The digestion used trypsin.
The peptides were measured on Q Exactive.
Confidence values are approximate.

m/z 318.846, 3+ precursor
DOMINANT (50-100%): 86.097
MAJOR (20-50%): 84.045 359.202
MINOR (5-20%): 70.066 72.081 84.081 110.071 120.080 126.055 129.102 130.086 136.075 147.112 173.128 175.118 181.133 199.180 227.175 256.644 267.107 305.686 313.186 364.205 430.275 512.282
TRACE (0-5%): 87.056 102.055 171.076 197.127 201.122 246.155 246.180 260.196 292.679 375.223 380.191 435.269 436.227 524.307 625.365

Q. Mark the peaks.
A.
147.112: y1
246.180: y2
375.223: y3
512.282: y4
256.644: y4++
625.365: y5
313.186: y5++
129.102: y1-H2O
130.086: y1-NH3
102.055: a1
173.128: internal SL-CO
199.180: internal LI-CO
201.122: internal SL
227.175: internal LI
267.107: internal HE
380.191: internal IHE
72.081: imm(V)
84.045: imm(E-H2O)
84.081: imm(K-NH3)
86.097: imm(L/I)
110.071: imm(H)

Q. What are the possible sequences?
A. ESLIHEVK
Chance of being right: 99%

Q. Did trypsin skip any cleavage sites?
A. No missed sites.

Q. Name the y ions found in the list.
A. y1, y2, y3, y4 and y5.